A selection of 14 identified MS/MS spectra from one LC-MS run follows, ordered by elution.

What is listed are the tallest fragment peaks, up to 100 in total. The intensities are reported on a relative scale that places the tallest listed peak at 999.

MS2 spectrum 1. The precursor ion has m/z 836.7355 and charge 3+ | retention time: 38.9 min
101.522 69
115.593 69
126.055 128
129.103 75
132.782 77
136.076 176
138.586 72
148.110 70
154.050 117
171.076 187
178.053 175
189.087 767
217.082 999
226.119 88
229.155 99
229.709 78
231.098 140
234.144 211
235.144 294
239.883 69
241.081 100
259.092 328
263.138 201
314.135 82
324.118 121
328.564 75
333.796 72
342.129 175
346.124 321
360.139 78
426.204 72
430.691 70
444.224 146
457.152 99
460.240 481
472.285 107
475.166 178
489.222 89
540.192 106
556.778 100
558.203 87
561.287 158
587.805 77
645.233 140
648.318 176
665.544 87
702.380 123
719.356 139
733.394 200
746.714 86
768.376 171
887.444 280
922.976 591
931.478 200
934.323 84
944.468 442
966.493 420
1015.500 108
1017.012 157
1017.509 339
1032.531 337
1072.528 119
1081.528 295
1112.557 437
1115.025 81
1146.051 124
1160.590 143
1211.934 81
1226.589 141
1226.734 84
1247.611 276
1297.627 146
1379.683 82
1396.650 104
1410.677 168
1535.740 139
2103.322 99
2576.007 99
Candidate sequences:
1. SEEETSPLVTHANPAGPAASTPESK at M+1	firm, 99%
Formula: C105H167N29O42
Cleavages seen: 17 of 24
Source protein: Amino acid transporter (SLC1A4, I3LAL2)
Stretches of unproven order: S1-E2, P7-V9, T10-H11, P17-A18, P22-E23, S24-K25
Peak identities: y_1-H2O = 129.10 | a_2 = 189.09 | b_2 = 217.08 | internal-PAG = 226.12 | internal-ET = 231.10 | y_2 = 234.14 | internal-EE-H2O = 241.08 | internal-EE = 259.09 | internal-PES = 314.14 | internal-EET-H2O = 342.13 | b_3 = 346.12 | internal-EET = 360.14 | y_9 2+ = 444.22 | b_4-H2O = 457.15 | y_4 = 460.24 | b_4 = 475.17 | y_12 2+ = 556.78 | b_5-H2O = 558.20 | y_5 = 561.29 | b_6-H2O = 645.23 | y_6 = 648.32 | y_7 = 719.36 | y_16 2+ = 768.38 | y_9 = 887.44 | y_19 2+ = 922.98 | y_10 = 944.47 | y_20 2+ = 966.49 | y_11 = 1015.50 | y_21 2+ = 1017.01 | y_21 2+ iso1 = 1017.51 | y_22-H2O 2+ = 1072.53 | y_22 2+ = 1081.53 | y_12 = 1112.56 | y_23 2+ = 1146.05 | y_13 = 1226.59 | y_14 = 1297.63 | y_16 = 1535.74

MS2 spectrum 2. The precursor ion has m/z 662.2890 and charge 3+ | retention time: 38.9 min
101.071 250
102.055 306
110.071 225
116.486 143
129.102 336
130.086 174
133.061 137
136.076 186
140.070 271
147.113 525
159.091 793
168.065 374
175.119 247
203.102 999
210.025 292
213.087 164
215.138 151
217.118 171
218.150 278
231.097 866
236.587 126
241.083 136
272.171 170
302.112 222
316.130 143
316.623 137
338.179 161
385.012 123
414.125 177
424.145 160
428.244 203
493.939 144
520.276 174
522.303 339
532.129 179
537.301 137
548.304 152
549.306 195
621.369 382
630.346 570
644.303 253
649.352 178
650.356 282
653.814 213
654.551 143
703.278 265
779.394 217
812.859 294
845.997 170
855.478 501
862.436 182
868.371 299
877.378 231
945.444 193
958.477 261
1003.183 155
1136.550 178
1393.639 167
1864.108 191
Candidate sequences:
1. TEENGENQHTFC[Carbamidomethyl]YNIK at M+1	good, 90%
Formula: C83H122N24O31S
Cleavages seen: 5 of 15
Source protein: Kelch repeat and BTB domain containing 3 (KBTBD3, A0A8D0JZ83)
Stretches of unproven order: T1-E2, N4-H9, T10-C12, Y13-I15
Peak identities: immonium Q = 101.07 | immonium E = 102.06 | immonium H = 110.07 | y_1-H2O = 129.10 | y_1-NH3 = 130.09 | immonium Y = 136.08 | y_1 = 147.11 | a_2 = 203.10 | b_2-H2O = 213.09 | b_2 = 231.10 | y_4-NH3 = 520.28 | y_4 = 537.30 | y_13 2+ = 812.86 | y_14-H2O 2+ = 868.37 | y_14 2+ = 877.38 | y_7 = 945.44

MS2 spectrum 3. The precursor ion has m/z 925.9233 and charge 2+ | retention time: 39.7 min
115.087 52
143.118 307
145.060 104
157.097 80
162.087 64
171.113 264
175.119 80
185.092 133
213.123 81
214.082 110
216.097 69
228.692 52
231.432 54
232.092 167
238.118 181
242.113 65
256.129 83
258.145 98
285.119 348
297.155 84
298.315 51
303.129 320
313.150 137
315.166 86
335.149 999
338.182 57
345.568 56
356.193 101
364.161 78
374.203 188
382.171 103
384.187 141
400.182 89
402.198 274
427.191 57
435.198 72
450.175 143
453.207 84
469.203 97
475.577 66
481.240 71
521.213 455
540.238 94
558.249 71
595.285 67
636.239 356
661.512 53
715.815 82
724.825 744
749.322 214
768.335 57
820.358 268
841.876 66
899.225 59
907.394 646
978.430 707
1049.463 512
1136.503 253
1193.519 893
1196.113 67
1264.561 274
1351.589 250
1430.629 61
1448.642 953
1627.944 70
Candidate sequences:
1. AVSGSPSAGSAASALDADC[Carbamidomethyl]R at M+1	firm, 99%
Formula: C72H120N24O31S
Cleavages seen: 18 of 19
Stretches of unproven order: A1-V2
Peak identities: a_2 = 143.12 | internal-SG = 145.06 | internal-SP-CO = 157.10 | b_2 = 171.11 | y_1 = 175.12 | internal-SP = 185.09 | internal-SGS-H2O = 214.08 | internal-SAG = 216.10 | internal-SGS = 232.09 | internal-PSA-H2O = 238.12 | internal-GSP = 242.11 | internal-PSA = 256.13 | b_3 = 258.15 | b_4-H2O = 297.16 | internal-SAGS = 303.13 | internal-PSAG = 313.15 | b_4 = 315.17 | y_2 = 335.15 | a_5 = 374.20 | b_5-H2O = 384.19 | internal-PSAGS = 400.18 | b_5 = 402.20 | y_3 = 450.18 | b_6-H2O = 481.24 | y_4 = 521.21 | y_5 = 636.24 | y_15-H2O 2+ = 715.82 | y_15 2+ = 724.83 | y_6 = 749.32 | y_16 2+ = 768.34 | y_7 = 820.36 | y_8 = 907.39 | y_9 = 978.43 | y_10 = 1049.46 | y_11 = 1136.50 | y_12 = 1193.52 | y_13 = 1264.56 | y_14 = 1351.59 | y_15-H2O = 1430.63 | y_15 = 1448.64

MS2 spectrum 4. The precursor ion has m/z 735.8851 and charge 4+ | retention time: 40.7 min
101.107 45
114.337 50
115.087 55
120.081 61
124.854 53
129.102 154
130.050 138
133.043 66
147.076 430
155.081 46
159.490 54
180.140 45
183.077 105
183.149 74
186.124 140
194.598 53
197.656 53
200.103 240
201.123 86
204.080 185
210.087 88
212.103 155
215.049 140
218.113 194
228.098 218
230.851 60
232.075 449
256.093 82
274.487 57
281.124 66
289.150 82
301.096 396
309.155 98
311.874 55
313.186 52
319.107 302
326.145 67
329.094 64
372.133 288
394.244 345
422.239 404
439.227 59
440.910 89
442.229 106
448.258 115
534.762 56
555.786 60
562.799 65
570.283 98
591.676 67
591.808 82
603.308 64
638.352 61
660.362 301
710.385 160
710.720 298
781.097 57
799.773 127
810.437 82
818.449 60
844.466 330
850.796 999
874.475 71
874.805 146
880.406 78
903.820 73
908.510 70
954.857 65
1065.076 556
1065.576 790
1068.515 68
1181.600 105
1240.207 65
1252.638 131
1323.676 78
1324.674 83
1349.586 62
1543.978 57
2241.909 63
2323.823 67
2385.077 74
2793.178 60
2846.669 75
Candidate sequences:
1. AC[Carbamidomethyl]SAPGGPIPSEKPATVPQAQPATPRPTR at M+1	good, 90%
Formula: C126H207N39O40S
Cleavages seen: 9 of 28
Stretches of unproven order: A1-C2, G6-I9, P10-E12, P14-V17, P18-Q21, P22-R29
Peak identities: immonium K = 101.11 | immonium C(cam) = 133.04 | a_2 = 204.08 | internal-PGG = 212.10 | b_2 = 232.08 | b_3-H2O = 301.10 | internal-PGGP = 309.16 | b_3 = 319.11 | b_4-H2O = 372.13 | internal-PGGPI = 422.24 | internal-PSEK = 442.23 | y_8 2+ = 448.26 | y_12 2+ = 660.36 | y_20 3+ = 710.39 | y_20 3+ iso1 = 710.72 | y_24 3+ = 818.45 | y_16 2+ = 844.47 | y_25 3+ = 850.80 | y_26 3+ = 874.48 | y_26 3+ iso1 = 874.81 | y_17 2+ = 908.51 | y_20 2+ = 1065.08 | y_20 2+ iso1 = 1065.58 | b_27-H2O 2+ = 1323.68

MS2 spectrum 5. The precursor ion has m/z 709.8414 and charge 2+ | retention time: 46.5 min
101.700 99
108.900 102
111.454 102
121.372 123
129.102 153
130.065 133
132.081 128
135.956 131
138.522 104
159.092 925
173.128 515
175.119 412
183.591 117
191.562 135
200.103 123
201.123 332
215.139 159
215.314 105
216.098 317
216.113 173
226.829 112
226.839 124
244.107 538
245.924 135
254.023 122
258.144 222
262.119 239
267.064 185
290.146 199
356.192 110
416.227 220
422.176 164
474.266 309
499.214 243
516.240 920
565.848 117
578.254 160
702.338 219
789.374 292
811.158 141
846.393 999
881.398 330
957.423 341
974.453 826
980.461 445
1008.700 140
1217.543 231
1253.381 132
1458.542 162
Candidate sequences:
1. SLGWQGSSVPEDR at M+1	firm, 99%
Formula: C60H92N18O22
Cleavages seen: 9 of 12
Source protein: Septin 4 (SEPTIN4, A0A8D0MUH8)
Stretches of unproven order: S1-L2, S8-V9, P10-E11
Peak identities: immonium W = 159.09 | a_2 = 173.13 | y_1 = 175.12 | b_2 = 201.12 | internal-GW-CO = 216.11 | internal-GW = 244.11 | b_3 = 258.14 | y_2 = 290.15 | y_4-NH3 = 499.21 | y_4 = 516.24 | y_6 = 702.34 | y_7 = 789.37 | y_8 = 846.39 | y_9-NH3 = 957.42 | y_9 = 974.45 | y_11 = 1217.54

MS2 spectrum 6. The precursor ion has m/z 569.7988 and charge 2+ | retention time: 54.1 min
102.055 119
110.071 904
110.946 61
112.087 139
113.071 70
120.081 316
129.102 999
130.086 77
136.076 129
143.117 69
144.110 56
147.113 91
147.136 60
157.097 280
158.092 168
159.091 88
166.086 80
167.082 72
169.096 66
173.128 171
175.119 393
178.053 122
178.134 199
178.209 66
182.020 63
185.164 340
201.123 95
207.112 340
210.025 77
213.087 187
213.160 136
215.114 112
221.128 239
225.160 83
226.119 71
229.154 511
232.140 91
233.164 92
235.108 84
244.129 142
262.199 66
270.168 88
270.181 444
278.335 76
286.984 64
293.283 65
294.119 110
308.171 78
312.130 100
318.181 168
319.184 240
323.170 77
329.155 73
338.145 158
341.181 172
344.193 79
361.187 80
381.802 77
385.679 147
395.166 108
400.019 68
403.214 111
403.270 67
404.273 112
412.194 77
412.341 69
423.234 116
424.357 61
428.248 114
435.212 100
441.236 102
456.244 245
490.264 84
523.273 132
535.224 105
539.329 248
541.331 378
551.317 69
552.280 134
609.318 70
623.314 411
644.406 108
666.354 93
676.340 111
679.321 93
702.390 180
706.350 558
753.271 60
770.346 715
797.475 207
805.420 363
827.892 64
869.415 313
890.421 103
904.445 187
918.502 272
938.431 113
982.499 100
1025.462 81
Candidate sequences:
1. GVLVM[Oxidation]AETFR	firm, 99%
Formula: C50H83N13O15S
Cleavages seen: 7 of 9
Stretches of unproven order: G1-V2, T8-F9
Peak identities: immonium E = 102.06 | immonium R-NH3 = 112.09 | immonium F = 120.08 | a_2 = 129.10 | b_2 = 157.10 | y_1-NH3 = 158.09 | y_1 = 175.12 | b_3 = 270.18 | y_6 2+ = 385.68 | y_7-CH4SO 2+ = 403.21 | y_3 = 423.23 | y_7 2+ = 435.21 | y_4 = 552.28 | y_5 = 623.31 | y_6-CH4SO = 706.35 | y_6 = 770.35 | y_7-CH4SO = 805.42 | y_7 = 869.42 | y_8-CH4SO = 918.50 | y_8 = 982.50

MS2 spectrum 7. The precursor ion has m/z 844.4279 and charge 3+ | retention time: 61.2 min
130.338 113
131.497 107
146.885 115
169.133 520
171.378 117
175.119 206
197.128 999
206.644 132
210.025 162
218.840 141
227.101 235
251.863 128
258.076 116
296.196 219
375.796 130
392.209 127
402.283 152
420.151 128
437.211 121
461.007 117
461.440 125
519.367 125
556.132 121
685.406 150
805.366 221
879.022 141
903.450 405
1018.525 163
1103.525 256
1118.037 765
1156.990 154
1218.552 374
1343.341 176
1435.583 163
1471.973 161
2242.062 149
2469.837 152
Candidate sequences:
1. VPVPEDKYTALVDAEEQEDVKR at M+1	good, 90%
Formula: C110H176N28O40
Cleavages seen: 7 of 21
Source protein: ATP synthase peripheral stalk subunit d, mitochondrial (ATP5PD, A0A8D0MU98)
Stretches of unproven order: V1-P2, P4-V12, A14-E15, E16-D19, V20-K21
Peak identities: a_2 = 169.13 | y_1 = 175.12 | b_2 = 197.13 | internal-PE = 227.10 | b_3 = 296.20 | y_3 = 402.28 | y_7 = 903.45 | y_9 = 1103.53 | y_19 2+ = 1118.04 | y_10 = 1218.55

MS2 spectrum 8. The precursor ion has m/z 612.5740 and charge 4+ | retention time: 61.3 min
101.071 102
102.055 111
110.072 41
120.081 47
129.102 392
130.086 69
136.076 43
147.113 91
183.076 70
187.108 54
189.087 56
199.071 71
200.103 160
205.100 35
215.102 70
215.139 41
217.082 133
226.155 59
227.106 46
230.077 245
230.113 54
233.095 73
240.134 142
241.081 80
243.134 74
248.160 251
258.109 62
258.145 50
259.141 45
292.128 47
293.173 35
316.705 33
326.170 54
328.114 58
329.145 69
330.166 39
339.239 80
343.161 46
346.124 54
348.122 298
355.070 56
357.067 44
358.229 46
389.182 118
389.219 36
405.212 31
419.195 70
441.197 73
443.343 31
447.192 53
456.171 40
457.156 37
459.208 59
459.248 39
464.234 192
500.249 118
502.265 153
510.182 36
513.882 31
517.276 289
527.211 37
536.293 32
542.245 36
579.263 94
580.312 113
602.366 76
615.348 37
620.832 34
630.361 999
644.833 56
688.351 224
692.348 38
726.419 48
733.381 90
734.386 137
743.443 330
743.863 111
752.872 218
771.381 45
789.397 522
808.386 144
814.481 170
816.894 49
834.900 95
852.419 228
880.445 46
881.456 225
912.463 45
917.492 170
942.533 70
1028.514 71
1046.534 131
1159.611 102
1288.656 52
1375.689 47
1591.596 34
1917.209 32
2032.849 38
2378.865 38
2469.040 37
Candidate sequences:
1. KPYQLIAQESEIEKPIDSETK at M+1	firm, 99%
Formula: C108H176N26O38
Cleavages seen: 18 of 20
Stretches of unproven order: K1-P2, S18-E19
Peak identities: immonium Q = 101.07 | immonium E = 102.06 | y_1-H2O = 129.10 | y_1-NH3 = 130.09 | immonium Y = 136.08 | y_1 = 147.11 | internal-ES-CO = 189.09 | internal-ES-H2O = 199.07 | internal-AQ = 200.10 | internal-EI-CO = 215.14 | internal-ES = 217.08 | b_2 = 226.16 | internal-QE-CO = 230.11 | internal-EK-H2O = 240.13 | internal-EI = 243.13 | y_2 = 248.16 | internal-QE = 258.11 | internal-EK = 258.15 | b_4 2+ = 259.14 | internal-YQ = 292.13 | internal-PID = 326.17 | internal-ESE-H2O = 328.11 | internal-AQE = 329.15 | internal-SEI = 330.17 | internal-KPI = 339.24 | internal-ESE = 346.12 | internal-PYQ = 389.18 | b_3 = 389.22 | internal-YQL = 405.21 | internal-ESEI = 459.21 | y_8 2+ = 459.25 | y_4 = 464.23 | b_4-NH3 = 500.25 | internal-PYQL = 502.27 | b_4 = 517.28 | b_9 2+ = 536.29 | internal-PIDSE = 542.25 | y_5 = 579.26 | y_10 2+ = 580.31 | a_5 = 602.37 | internal-PYQLI = 615.35 | b_5 = 630.36 | y_11 2+ = 644.83 | y_12 2+ = 688.35 | y_6 = 692.35 | b_6-NH3 = 726.42 | b_6 = 743.44 | y_13-H2O 2+ = 743.86 | y_13 2+ = 752.87 | y_7-H2O = 771.38 | y_7 = 789.40 | y_14-NH3 2+ = 808.39 | b_7 = 814.48 | y_14 2+ = 816.89 | y_15 2+ = 852.42 | y_8 = 917.49 | b_8 = 942.53 | y_9 = 1046.53 | y_10 = 1159.61 | y_11 = 1288.66 | y_12 = 1375.69

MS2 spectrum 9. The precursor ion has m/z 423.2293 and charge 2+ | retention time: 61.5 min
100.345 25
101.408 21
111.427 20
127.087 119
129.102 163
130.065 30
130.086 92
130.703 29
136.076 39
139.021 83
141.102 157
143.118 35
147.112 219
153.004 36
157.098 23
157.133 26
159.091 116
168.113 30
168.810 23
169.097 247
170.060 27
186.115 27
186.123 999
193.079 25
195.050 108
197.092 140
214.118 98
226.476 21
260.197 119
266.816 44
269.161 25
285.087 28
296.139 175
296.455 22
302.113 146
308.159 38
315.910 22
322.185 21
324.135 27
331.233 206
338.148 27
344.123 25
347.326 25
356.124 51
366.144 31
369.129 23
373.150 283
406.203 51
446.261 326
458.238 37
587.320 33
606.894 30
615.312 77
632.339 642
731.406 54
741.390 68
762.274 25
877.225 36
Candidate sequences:
1. NVWDALK	firm, 99%
Formula: C39H60N10O11
Cleavages seen: 6 of 6
Source protein: Guanine nucleotide binding protein (G protein), beta polypeptide 1 (GNB1, A0A0B8RZJ8)
Stretches of unproven order: none
Peak identities: y_1-H2O = 129.10 | y_1-NH3 = 130.09 | y_1 = 147.11 | immonium W = 159.09 | a_2 = 186.12 | b_2-NH3 = 197.09 | b_2 = 214.12 | y_2 = 260.20 | internal-WD = 302.11 | y_5-NH3 2+ = 308.16 | y_3 = 331.23 | internal-WDA = 373.15 | y_4 = 446.26 | y_5-NH3 = 615.31 | y_5 = 632.34 | y_6 = 731.41

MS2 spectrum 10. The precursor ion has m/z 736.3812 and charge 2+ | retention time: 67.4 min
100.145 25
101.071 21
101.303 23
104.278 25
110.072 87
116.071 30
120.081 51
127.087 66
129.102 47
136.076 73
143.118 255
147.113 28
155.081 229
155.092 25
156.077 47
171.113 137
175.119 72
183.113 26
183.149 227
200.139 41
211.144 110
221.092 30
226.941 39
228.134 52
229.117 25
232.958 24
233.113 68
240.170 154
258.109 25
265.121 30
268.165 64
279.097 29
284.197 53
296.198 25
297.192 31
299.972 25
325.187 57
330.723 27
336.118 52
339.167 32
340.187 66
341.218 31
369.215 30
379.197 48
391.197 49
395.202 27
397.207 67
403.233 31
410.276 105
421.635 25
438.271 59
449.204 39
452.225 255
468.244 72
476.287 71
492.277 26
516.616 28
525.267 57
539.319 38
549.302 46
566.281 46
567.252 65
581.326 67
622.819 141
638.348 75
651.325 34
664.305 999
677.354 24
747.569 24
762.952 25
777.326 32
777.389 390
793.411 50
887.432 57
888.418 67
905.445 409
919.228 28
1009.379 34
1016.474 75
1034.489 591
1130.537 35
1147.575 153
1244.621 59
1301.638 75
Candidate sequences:
1. GLGPIEQLPDYNR	firm, 99%
Formula: C65H102N18O21
Cleavages seen: 10 of 12
Source protein: Cytochrome b-c1 complex subunit 1, mitochondrial (UQCRC1, A0A4X1T0P2)
Stretches of unproven order: G1-L2, Y11-N12
Peak identities: immonium Q = 101.07 | internal-GP-CO = 127.09 | immonium Y = 136.08 | a_2 = 143.12 | internal-GP = 155.08 | b_2 = 171.11 | y_1 = 175.12 | internal-PI-CO = 183.15 | a_3 = 200.14 | internal-PI = 211.14 | b_3 = 228.13 | internal-EQ = 258.11 | internal-LGP = 268.17 | internal-DY = 279.10 | a_4 = 297.19 | b_4 = 325.19 | internal-PIE = 340.19 | internal-GPIE = 397.21 | a_5 = 410.28 | b_5 = 438.27 | y_3 = 452.23 | internal-PIEQ = 468.24 | b_6-H2O = 549.30 | y_4 = 567.25 | internal-PIEQL = 581.33 | y_10 2+ = 622.82 | y_11 2+ = 651.33 | y_5 = 664.31 | y_6 = 777.39 | y_7-H2O = 887.43 | y_7-NH3 = 888.42 | y_7 = 905.45 | y_8-H2O = 1016.47 | y_8 = 1034.49 | y_9 = 1147.58 | y_10 = 1244.62 | y_11 = 1301.64

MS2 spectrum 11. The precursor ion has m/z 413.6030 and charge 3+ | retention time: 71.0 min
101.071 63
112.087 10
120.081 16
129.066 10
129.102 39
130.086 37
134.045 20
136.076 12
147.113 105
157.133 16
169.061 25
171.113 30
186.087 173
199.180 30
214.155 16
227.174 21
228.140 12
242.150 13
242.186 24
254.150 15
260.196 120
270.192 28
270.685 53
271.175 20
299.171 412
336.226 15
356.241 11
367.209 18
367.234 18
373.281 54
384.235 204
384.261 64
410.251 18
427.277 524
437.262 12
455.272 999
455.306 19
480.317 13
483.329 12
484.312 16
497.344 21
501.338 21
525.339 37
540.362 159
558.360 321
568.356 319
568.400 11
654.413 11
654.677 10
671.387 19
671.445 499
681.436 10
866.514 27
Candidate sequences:
1. RLNAILGQIIK	firm, 99%
Formula: C56H103N17O14
Cleavages seen: 9 of 10
Stretches of unproven order: R1-L2
Peak identities: immonium Q = 101.07 | immonium R-NH3 = 112.09 | y_1-H2O = 129.10 | y_1-NH3 = 130.09 | y_1 = 147.11 | internal-LG = 171.11 | internal-NA = 186.09 | internal-IL-CO = 199.18 | internal-QI-CO = 214.16 | internal-IL = 227.17 | b_4 2+ = 228.14 | internal-QI = 242.15 | y_2-H2O = 242.19 | y_2 = 260.20 | b_2 = 270.19 | internal-LNA = 299.17 | y_6 2+ = 336.23 | a_3 = 356.24 | b_3-NH3 = 367.21 | y_3 = 373.28 | b_3 = 384.24 | a_4 = 427.28 | b_4-H2O = 437.26 | b_4 = 455.27 | y_4-H2O = 483.33 | y_4-NH3 = 484.31 | y_4 = 501.34 | a_5 = 540.36 | y_5 = 558.36 | b_5 = 568.36 | y_6-NH3 = 654.41 | y_6 = 671.45 | b_6 = 681.44 | b_8 = 866.51

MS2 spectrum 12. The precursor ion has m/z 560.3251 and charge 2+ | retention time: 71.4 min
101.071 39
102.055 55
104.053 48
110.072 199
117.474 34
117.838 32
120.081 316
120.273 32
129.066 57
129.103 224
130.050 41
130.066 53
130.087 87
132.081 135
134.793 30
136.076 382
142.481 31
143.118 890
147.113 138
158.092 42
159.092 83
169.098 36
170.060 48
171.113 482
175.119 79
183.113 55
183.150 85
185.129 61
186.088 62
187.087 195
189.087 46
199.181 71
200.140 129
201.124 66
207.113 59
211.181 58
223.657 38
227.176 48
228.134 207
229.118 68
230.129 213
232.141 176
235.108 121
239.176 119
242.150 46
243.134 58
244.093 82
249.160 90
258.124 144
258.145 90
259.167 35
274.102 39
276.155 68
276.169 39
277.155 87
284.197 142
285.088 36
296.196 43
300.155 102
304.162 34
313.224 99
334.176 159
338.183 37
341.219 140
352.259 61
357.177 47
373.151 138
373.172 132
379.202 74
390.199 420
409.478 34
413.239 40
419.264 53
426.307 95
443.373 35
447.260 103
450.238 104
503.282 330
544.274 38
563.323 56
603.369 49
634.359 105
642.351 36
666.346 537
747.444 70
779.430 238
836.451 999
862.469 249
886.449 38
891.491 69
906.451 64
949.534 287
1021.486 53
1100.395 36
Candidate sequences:
1. GLLGLYINEK	firm, 99%
Formula: C52H86N12O15
Cleavages seen: 8 of 9
Stretches of unproven order: G1-L2
Peak identities: immonium E = 102.06 | y_1-H2O = 129.10 | y_1-NH3 = 130.09 | immonium Y = 136.08 | a_2 = 143.12 | y_1 = 147.11 | b_2 = 171.11 | internal-LL-CO = 199.18 | internal-IN-CO = 200.14 | internal-LL = 227.18 | internal-IN = 228.13 | internal-NE = 244.09 | internal-LY-CO = 249.16 | y_2-H2O = 258.15 | y_2 = 276.16 | internal-LY = 277.16 | b_3 = 284.20 | a_4 = 313.22 | internal-GLY = 334.18 | b_4 = 341.22 | internal-INE = 357.18 | y_3-NH3 = 373.17 | y_3 = 390.20 | internal-LGLY = 447.26 | y_4 = 503.28 | y_5 = 666.35 | y_6 = 779.43 | y_7 = 836.45 | y_8 = 949.53

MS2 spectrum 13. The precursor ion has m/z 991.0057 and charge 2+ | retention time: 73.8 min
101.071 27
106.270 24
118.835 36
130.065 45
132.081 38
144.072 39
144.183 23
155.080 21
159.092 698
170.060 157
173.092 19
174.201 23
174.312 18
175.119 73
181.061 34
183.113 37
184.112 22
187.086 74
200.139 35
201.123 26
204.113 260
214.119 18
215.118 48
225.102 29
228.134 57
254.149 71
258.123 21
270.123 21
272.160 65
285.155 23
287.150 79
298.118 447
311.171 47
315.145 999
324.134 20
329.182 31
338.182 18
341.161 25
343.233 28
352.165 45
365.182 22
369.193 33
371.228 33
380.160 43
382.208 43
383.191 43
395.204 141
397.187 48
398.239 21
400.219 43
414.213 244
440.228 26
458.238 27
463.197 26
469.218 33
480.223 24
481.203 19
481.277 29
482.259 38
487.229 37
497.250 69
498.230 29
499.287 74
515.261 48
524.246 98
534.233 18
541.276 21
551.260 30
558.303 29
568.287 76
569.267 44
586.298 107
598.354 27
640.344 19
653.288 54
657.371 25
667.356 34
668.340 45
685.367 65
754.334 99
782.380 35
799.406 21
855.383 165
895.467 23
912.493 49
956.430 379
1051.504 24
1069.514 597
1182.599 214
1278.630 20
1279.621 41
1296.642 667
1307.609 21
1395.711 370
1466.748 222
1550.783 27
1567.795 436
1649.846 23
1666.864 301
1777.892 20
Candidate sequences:
1. WQVTAVNILTTTEEGYR	firm, 99%
Formula: C88H137N23O29
Cleavages seen: 15 of 16
Stretches of unproven order: W1-Q2
Peak identities: immonium Q = 101.07 | internal-TA-H2O = 155.08 | immonium W = 159.09 | internal-TA = 173.09 | y_1 = 175.12 | internal-VT-H2O = 183.11 | internal-QV-CO = 200.14 | internal-VT = 201.12 | internal-VN = 214.12 | internal-QV = 228.13 | internal-VTA-H2O = 254.15 | internal-VTA = 272.16 | internal-AVN = 285.16 | a_2 = 287.15 | b_2-NH3 = 298.12 | internal-QVT-H2O = 311.17 | b_2 = 315.15 | internal-QVT = 329.18 | y_2 = 338.18 | internal-VTAV = 371.23 | y_3 = 395.20 | b_3-NH3 = 397.19 | internal-AVNI = 398.24 | internal-QVTA = 400.22 | b_3 = 414.21 | b_4-H2O = 497.25 | b_4-NH3 = 498.23 | b_4 = 515.26 | y_4 = 524.25 | a_5 = 558.30 | b_5-H2O = 568.29 | b_5-NH3 = 569.27 | b_5 = 586.30 | y_5 = 653.29 | a_6 = 657.37 | b_6-H2O = 667.36 | b_6-NH3 = 668.34 | b_6 = 685.37 | y_6 = 754.33 | b_7-NH3 = 782.38 | b_7 = 799.41 | y_7 = 855.38 | b_8-NH3 = 895.47 | b_8 = 912.49 | y_8 = 956.43 | y_9-H2O = 1051.50 | y_9 = 1069.51 | y_10 = 1182.60 | y_11-H2O = 1278.63 | y_11-NH3 = 1279.62 | y_11 = 1296.64 | y_12 = 1395.71 | y_13 = 1466.75 | y_14 = 1567.80 | y_15-NH3 = 1649.85 | y_15 = 1666.86 | y_16-NH3 = 1777.89

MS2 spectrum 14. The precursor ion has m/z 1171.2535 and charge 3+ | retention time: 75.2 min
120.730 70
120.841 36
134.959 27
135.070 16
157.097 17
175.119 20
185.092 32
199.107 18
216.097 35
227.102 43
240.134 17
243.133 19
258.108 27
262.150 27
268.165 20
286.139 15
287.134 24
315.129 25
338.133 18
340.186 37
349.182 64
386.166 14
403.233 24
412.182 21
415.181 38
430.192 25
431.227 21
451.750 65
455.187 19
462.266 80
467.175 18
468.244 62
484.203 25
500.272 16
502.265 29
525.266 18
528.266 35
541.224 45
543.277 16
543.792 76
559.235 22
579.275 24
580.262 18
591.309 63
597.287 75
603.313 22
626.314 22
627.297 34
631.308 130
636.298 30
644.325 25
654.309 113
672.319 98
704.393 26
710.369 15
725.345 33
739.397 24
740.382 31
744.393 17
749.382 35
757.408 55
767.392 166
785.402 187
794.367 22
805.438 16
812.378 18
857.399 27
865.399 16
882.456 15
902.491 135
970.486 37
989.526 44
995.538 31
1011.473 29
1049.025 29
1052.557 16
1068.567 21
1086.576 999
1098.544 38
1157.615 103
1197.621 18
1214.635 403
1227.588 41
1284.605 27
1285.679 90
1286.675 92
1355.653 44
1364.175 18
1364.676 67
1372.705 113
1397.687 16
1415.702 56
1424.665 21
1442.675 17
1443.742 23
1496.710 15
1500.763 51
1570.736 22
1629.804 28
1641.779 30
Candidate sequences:
1. GSLGDELLPLGYAEPELQEGASAGAPSPTLELSSR	firm, 99%
Formula: C152H243N39O56
Cleavages seen: 25 of 34
Stretches of unproven order: G1-D5, Y12-E14, P15-Q18
Peak identities: internal-PS-CO = 157.10 | y_1 = 175.12 | internal-PS = 185.09 | internal-PT = 199.11 | internal-GAS = 216.10 | internal-EP = 227.10 | b_3-H2O = 240.13 | internal-EL = 243.13 | internal-QE = 258.11 | y_2 = 262.15 | internal-PLG = 268.17 | internal-LGD = 286.14 | internal-GASA = 287.13 | internal-QEG = 315.13 | internal-PEL = 340.19 | y_3 = 349.18 | internal-QEGA = 386.17 | b_5-H2O = 412.18 | internal-LGDE = 415.18 | b_5 = 430.19 | internal-PLGY = 431.23 | y_8 2+ = 451.75 | y_4 = 462.27 | internal-PELQ = 468.24 | internal-PLGYA = 502.27 | b_6-H2O = 541.22 | y_10 2+ = 543.79 | b_6 = 559.24 | y_5 = 591.31 | internal-PELQE = 597.29 | internal-PLGYAE = 631.31 | a_7 = 644.33 | b_7-H2O = 654.31 | b_7 = 672.32 | y_6 = 704.39 | a_8 = 757.41 | b_8-H2O = 767.39 | b_8 = 785.40 | y_7 = 805.44 | b_9 = 882.46 | y_8 = 902.49 | y_9 = 989.53 | b_10 = 995.54 | y_21 2+ = 1049.03 | b_11 = 1052.56 | y_10-H2O = 1068.57 | y_10 = 1086.58 | y_11 = 1157.62 | b_12-H2O = 1197.62 | y_12 = 1214.64 | y_13 = 1285.68 | y_13 iso1 = 1286.68 | y_27-NH3 2+ = 1355.65 | y_27 2+ = 1364.18 | y_14 = 1372.71 | b_14-H2O = 1397.69 | b_14 = 1415.70 | y_15 = 1443.74 | y_16 = 1500.76 | y_17 = 1629.80

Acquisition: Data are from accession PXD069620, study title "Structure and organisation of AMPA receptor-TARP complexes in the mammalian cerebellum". The sample was prepared from Sus scrofa domesticus. Native AMPA receptor complexes were purified from pig cerebellar synaptosomes with a GluA4-selective nanobody and analysed by label-free semi-quantitative proteomics to define core subunit and auxiliary subunit (TARP) composition. Triplicate purifications compared digitonin solubilisation, solubilisation with LMNG, and digitonin solubilisation after immunodepletion of GluA2. enzyme=trypsin. Mass spectrometer: Q Exactive Plus. Fragmentation method: HCD.